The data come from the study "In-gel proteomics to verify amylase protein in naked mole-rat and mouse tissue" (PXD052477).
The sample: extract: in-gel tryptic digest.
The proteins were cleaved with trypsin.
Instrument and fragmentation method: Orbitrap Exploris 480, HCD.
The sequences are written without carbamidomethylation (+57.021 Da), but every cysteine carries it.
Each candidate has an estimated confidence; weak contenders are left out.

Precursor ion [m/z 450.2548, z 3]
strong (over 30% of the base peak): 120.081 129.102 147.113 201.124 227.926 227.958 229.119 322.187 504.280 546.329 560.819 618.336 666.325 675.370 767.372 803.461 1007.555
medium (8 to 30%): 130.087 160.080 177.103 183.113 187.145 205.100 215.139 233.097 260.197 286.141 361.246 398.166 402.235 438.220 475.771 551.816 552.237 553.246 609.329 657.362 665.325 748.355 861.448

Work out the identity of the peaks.
- 147.113: y1 +K
- 260.197: y2 +I
- 361.246: y3 +T
- 546.329: y5 +GQ
- 675.370: y6 +E
- 803.461: y7 +K
- 402.235: y7++
- 475.771: y8++ +F
- 1007.555: y9 +G
- 504.280: y9++
- 560.819: y10++ +L
- 618.336: y11++ +D
- 229.119: b2 +LD
- 129.102: y1-H2O
- 130.087: y1-NH3
- 551.816: y10-H2O++
- 609.329: y11-H2O++
- 657.362: b6-NH3
- 201.124: a2
- 187.145: int TI-CO
- 215.139: int TI
- 286.141: int DLG
- 120.081: Imm-F

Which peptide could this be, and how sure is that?
  LDLGFKEGQTIK | 0.99

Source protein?
Adaptin ear-binding coat-associated protein 1 (Necap1, Q9CR95, Mus musculus), residues 149 to 160 (shared; other genes: 1).

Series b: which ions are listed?
b2.